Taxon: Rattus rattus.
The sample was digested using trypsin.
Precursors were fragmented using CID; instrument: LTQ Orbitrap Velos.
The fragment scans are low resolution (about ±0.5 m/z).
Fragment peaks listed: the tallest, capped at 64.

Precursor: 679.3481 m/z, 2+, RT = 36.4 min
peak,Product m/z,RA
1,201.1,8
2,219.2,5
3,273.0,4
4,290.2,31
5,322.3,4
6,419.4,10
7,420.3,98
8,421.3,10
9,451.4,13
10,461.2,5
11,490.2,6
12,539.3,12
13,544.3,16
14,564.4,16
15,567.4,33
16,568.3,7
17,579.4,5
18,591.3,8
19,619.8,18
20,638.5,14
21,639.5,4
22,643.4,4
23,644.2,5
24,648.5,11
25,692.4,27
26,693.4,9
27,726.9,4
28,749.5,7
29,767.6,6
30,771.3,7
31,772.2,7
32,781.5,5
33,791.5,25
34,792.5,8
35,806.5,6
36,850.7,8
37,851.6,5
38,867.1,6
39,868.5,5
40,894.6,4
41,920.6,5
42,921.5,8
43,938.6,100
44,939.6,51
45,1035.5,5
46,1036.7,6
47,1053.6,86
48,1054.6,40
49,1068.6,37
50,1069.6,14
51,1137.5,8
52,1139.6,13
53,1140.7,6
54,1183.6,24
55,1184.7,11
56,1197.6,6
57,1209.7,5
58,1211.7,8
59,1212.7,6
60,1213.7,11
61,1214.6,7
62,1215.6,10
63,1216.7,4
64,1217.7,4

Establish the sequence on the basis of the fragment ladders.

A neutral mass of 1356.682 Da follows from the precursor at m/z 679.3481 with charge 2+.

y series, read from the C-terminus, beginning at water plus a proton (19.018):
y2 290.2: +271.2 = a gap that fits D + R (order open)
y3 419.4: +129.2 = E
y4 490.2: +70.8 = A
y5 591.3: +101.1 = T
y6 692.4: +101.1 = T
y7 791.5: +99.1 = V
y8 938.6: +147.1 = F
MH+ exceeds the last y ion by 419.1, corresponding to D with the terminal +304.21

b ladder (N-terminus first), start = proton (1.007):
b1 420.3: +419.3 = D with the terminal +304.21
b2 567.4: +147.1 = F
b4 767.6: +200.2 = a gap that fits A + E, or L/I + S, or T + V (order open)
b5 868.5: +100.9 = T
b7 1068.6: +200.1 = a gap that fits A + E, or L/I + S, or T + V (order open)
b8 1183.6: +115.0 = D
Taking water and the last b ion from MH+ leaves 156.1 = R

The matched sequence, (+304.21)-DFVTTAEDR, has a theoretical mass of 1356.683 Da.

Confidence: 99%
Fragment ions:
* 290.2 = y2
* 419.4 = y3
* 490.2 = y4
* 591.3 = y5
* 692.4 = y6
* 791.5 = y7
* 938.6 = y8
* 420.3 = b1
* 567.4 = b2
* 767.6 = b4
* 868.5 = b5
* 1068.6 = b7
* 1183.6 = b8
* 920.6 = y8-H2O
* 648.5 = b3-H2O
* 749.5 = b4-H2O
* 850.7 = b5-H2O
* 539.3 = a2
* 638.5 = a3
* 921.5 = b6-H2O or y8-NH3
* 421.3 = b1 13C
* 568.3 = b2 13C
* 693.4 = y6 13C
* 792.5 = y7 13C
* 1069.6 = b7 13C
* 1184.7 = b8 13C